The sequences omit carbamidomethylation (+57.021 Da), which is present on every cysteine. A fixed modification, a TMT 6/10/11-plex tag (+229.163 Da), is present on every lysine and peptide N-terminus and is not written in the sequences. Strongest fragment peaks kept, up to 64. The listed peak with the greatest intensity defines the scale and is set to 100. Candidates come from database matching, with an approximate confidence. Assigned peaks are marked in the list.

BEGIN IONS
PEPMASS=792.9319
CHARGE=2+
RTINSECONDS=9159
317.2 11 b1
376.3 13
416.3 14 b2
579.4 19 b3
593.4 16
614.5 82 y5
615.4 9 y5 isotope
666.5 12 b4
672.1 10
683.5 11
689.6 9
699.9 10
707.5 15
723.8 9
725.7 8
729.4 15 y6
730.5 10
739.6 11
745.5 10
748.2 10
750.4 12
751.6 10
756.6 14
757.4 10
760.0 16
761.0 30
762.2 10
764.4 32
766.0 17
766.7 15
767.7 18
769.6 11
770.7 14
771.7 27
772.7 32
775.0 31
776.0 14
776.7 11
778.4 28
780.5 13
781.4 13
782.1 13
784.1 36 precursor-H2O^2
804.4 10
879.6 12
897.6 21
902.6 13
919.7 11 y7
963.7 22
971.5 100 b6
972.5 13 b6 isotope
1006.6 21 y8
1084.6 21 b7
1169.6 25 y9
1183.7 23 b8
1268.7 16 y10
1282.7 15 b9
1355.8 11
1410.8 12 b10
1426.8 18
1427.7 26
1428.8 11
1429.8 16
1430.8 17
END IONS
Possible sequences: {"SVYSW(kyn)DIVVQR": 0.90}
Modifications: oxidation to kynurenine on W5 | Formula: C69[13C]4H114N17[15N]O21 | Theoretical neutral mass: 1583.8510 Da | Cleavages seen: 10 of 10 | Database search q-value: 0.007 | Organism: Mus musculus

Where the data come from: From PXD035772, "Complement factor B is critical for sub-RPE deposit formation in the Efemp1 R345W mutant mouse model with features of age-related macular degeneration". The sample was prepared from Mus musculus. The proteins had been digested by trypsin. Mass spectrometer Orbitrap Fusion Lumos, fragmentation CID. Fragment tolerance: 0.5 m/z.